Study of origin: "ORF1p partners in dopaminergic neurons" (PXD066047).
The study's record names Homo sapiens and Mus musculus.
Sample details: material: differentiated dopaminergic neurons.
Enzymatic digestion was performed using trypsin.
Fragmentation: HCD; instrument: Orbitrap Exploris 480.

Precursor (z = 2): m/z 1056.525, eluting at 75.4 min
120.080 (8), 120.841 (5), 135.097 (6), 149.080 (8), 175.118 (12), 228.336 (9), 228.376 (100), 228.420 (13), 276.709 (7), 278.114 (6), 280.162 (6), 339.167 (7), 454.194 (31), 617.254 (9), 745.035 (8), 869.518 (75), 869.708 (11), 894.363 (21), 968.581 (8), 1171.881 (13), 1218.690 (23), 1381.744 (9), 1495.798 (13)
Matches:
  (pyro)-QNLDYNYYSVPIQIKDR | confident
Chemical formula: C96H142N24O30
Monoisotopic mass: 2111.0324 Da
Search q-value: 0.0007
From protein: Desmocollin-1 (DSC1, Q08554)
Residues: 635-651
Protein's organism: Homo sapiens
Neutral mass: 2111.035 Da
Order not fixed by the main ion series: Q1-L3, Y8-S9, P11-D16
Identified fragments: 869.518 -> y7 | 454.194 -> b4 | 1218.690 -> y10 | 894.363 -> b7 | 1495.798 -> y12 | 175.118 -> y1 | 617.254 -> b5 | 1381.744 -> y11 | 968.581 -> y8 | 339.167 -> b3 | 278.114 -> internal YN